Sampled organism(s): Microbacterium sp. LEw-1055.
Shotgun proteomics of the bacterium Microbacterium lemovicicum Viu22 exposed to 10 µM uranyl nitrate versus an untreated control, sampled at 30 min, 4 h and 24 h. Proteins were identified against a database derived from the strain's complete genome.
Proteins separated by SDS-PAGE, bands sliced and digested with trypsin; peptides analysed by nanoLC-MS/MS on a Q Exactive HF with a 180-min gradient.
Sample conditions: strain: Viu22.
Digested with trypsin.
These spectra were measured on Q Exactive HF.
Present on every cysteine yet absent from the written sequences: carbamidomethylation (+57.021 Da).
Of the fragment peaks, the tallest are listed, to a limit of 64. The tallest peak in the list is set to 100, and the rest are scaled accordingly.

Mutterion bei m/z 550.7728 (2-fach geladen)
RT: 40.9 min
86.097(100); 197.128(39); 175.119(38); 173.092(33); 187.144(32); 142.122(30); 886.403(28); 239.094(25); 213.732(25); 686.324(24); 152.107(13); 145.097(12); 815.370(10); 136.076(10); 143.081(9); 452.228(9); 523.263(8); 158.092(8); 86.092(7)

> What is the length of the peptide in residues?
It contains 9 residues.

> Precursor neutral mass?
1099.531 Da [(m/z − 1.00728) × 2].

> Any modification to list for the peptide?
No modification to report.

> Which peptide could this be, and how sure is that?
#1 LTAEYANYR (very high, 99%)

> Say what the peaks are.
y(1) at 175.12; y(3) at 452.23; y(4) at 523.26; y(5) at 686.32; y(6) at 815.37; y(7) at 886.40; y(1)-NH3 at 158.09; b(2)-H2O at 197.13; a(2) at 187.14; internal TA-CO at 145.10; internal TA at 173.09; imm(L/I) at 86.10; imm(Y) at 136.08

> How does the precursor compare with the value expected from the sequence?
The calculated m/z equals 550.7722; accordingly, the error equals +1.1 ppm.